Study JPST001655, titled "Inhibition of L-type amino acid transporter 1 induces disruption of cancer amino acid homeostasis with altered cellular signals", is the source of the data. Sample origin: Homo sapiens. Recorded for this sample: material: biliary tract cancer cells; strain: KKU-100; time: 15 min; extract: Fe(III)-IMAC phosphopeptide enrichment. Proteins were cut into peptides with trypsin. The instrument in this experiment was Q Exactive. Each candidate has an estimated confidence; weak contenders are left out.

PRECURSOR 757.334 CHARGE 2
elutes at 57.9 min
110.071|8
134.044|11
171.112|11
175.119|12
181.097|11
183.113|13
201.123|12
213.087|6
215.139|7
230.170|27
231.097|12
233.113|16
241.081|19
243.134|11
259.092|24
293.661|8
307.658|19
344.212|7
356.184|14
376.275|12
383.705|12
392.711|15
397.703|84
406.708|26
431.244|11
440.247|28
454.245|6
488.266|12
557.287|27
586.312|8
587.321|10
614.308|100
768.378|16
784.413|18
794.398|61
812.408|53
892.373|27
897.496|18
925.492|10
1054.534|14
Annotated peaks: {"y1 +D": 134.044, "y2 +V": 233.113, "b2 +(tmt)-GG": 344.212, "b3 +S": 431.244, "b4 +G": 488.266, "b5-H3PO4": 557.287, "b6-H3PO4": 614.308, "b8-H3PO4": 812.408, "b8-H2O": 892.373, "b9-H3PO4": 925.492, "b10-H3PO4": 1054.534, "whole tag": 230.170}
Sequences that fit:
  (tmt)-GGSGS(ph)GPTIEEVD	99%
Molecular formula: C56[13C]4H98N14[15N]O28P; Calculated monoisotopic mass: 1512.6548 Da; Cleavages seen: 5 of 12; Protein match: Heat shock 70 kDa protein 1A (HSPA1A, P0DMV8); Position in protein: 629-641; Protein's organism: Homo sapiens; Observed mass: 1512.653 Da; Order taken from the database: G1-G2, S5-E11